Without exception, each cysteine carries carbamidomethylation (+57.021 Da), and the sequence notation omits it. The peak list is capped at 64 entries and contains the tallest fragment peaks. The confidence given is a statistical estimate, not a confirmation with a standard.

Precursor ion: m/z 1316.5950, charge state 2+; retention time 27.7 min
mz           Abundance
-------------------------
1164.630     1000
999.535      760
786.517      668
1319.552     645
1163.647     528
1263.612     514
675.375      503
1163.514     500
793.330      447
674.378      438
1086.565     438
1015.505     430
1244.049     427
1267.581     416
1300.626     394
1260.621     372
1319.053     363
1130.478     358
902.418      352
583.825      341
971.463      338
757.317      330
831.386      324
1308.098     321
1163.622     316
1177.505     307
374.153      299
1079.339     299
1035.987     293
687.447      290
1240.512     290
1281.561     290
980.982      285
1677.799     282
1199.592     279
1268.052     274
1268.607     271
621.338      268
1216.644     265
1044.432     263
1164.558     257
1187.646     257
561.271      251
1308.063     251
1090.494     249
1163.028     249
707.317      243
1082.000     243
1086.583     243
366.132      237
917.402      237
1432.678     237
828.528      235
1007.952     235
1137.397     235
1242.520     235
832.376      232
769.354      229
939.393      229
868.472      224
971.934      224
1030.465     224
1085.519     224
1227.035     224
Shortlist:
- SM[Oxidation]TAGESLYSSQNSSSPEVIEDIGK (prob. 90%)
Mods: oxidation on M2 | Chemical formula: C108H174N28O46S | Calculated mass: 2631.1858 Da | Precursor error: -3.9 ppm | Bonds covered: 6 of 24 | Protein: Immunity-related GTPase family M protein 3 (Igtp, Q9DCE9) | Taxon: Mus musculus | Observed mass: 2631.175 Da | Stretches of unproven order: S1-L8, Y9-S11, Q12-N13, P17-V19, I20-K25
Peak assignments: y6 (674.378) | b8 (793.330) | y9 (999.535) | y10 (1086.565) | b11 (1130.478) | b12-H2O (1240.512) | y12 (1260.621) | parent-NH3++ (1308.098)

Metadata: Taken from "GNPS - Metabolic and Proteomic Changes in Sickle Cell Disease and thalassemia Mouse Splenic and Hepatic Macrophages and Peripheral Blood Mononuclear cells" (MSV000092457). Biological source: Mus musculus. Sample conditions: material: spleen macrophages; health: beta-thalassemia; genotype: Hbbth3/+ (heterozygous beta1/beta2 globin deletion). The digestion used trypsin. Instrument = timsTOF Pro 2.